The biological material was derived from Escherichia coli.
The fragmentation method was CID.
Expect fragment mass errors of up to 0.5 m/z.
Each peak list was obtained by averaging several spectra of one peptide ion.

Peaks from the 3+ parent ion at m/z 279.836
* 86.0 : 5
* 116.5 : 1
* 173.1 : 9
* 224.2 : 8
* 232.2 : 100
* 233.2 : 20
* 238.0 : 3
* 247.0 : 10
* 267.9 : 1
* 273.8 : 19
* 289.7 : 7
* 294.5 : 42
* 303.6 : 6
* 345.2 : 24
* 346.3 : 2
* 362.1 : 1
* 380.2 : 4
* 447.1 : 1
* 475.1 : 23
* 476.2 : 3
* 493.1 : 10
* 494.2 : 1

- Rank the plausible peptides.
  {"EHILLGR": "good"}

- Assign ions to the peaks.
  {"L/I immonium": 86.0, "y3^2+": 173.1, "y2": 232.2, "b4^2+": 247.0, "prec-18^3+": 273.8, "b5-18^2+": 294.5, "b5^2+": 303.6, "y3": 345.2, "b3": 380.2, "b4": 493.1, "b4 isotope": 494.2}

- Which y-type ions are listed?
  y2 and y3.

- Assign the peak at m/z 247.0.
  The annotation at m/z 247.0 is b4^2+, which stands for the first 4 residues (EHIL), charge 2+.